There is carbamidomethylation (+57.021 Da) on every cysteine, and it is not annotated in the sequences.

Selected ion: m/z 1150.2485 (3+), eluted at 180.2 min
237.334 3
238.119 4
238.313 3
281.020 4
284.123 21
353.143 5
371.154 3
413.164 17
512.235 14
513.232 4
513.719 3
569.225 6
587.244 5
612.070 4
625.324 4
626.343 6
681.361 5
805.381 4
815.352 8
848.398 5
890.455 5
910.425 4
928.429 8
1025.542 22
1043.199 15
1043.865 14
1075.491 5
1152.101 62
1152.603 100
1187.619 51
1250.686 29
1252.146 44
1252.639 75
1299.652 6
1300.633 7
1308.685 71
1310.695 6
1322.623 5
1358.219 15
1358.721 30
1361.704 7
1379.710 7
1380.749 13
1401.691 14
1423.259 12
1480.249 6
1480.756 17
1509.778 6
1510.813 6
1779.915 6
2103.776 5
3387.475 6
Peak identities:
- 1025.542: y8
- 1250.686: y10 +PK
- 1779.915: y15
- 890.455: y15++
- 1152.101: y20++
- 1187.619: y21++ +A
- 1252.146: y22++ +E
- 1308.685: y23++ +L
- 1358.219: y24++ +V
- 1480.249: y26++ +DE
- 1043.199: y28+++ +PA
- 1075.491: b10
- 1361.704: y11-H2O
- 681.361: y11-H2O++
- 587.244: b6-H2O
- 815.352: b8-H2O
- 928.429: b9-H2O
- 284.123: internal PAD
- 371.154: internal SPAD
- 413.164: internal PADE
- 512.235: internal PADEV
- 1152.603: y20++ 13C
- 1252.639: y22++ 13C
- 1358.721: y24++ 13C
- 1480.756: y26++ 13C
Top hit: FSSPADEVLEAPEVVVAEAEEPKPQQLQQQR
Estimated confidence: 0.90
Close rivals: none
Modifications: none | Theoretical neutral mass: 3447.7158 Da | Precursor mass error: +2.3 ppm | Matched intensity: 79% | Bonds covered: 10 of 30 | Species: Homo sapiens | Residues the ladder does not order: F1-S3, P4-A5, D6-E7, P12-V16, A17-E21, P22-K23, P24-R31

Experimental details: Species sampled: Homo sapiens. Sample conditions: strain: K562; treatment: none (nuclear proteome); extract: nuclear extract, FASP digest; method: label-free, SAX fractionation; fraction: SAX pH 3. The spectra were recorded with HCD fragmentation.